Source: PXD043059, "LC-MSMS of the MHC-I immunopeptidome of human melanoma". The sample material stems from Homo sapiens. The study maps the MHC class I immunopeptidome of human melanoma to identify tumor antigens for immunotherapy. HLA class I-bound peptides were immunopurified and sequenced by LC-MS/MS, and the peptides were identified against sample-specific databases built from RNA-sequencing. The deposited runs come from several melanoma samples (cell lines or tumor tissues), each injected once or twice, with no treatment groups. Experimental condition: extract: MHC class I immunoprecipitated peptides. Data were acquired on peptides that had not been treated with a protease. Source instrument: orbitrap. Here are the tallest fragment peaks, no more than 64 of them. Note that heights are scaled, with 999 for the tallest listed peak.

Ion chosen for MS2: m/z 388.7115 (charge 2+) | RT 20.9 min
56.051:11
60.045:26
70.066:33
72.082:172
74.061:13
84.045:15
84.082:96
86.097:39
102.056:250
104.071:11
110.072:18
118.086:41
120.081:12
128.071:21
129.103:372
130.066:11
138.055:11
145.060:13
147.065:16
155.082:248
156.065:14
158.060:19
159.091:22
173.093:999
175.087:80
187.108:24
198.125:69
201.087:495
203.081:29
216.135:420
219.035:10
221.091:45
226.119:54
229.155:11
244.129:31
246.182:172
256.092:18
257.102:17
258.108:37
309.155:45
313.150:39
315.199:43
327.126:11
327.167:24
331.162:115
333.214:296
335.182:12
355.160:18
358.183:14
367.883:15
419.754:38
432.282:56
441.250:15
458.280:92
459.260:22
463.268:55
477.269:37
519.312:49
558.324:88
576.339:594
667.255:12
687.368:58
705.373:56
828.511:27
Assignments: y1 +V 118.09, y2 +K 246.18, y3 +S 333.21, y4 +V 432.28, y5 +S 519.31, y6 +G 576.34, y7 +E 705.37, b2 +AE 201.09, b3 +G 258.11, y2-NH3 229.16, y3-H2O 315.20, y6-H2O 558.32, y7-H2O 687.37, b4-H2O 327.13, a2 173.09, int GS 145.06, int SV 187.11, int SK-H2O 198.13, int SK 216.14, int GSV-H2O 226.12, int GSV 244.13, int GSVS 331.16, imm S 60.05, imm V 72.08, imm E-H2O 84.05, imm K-NH3 84.08, imm E 102.06
Sequence: AEGSVSKV
Reliability: 99%
Chemical formula: C32H57N9O13 | Matched intensity: 74% | Backbone bonds with an ion: 7 of 7 | Source protein: A-kinase anchor protein 9 (AKAP9, Q99996) | Taxon: Homo sapiens | Precursor neutral mass: 775.408 Da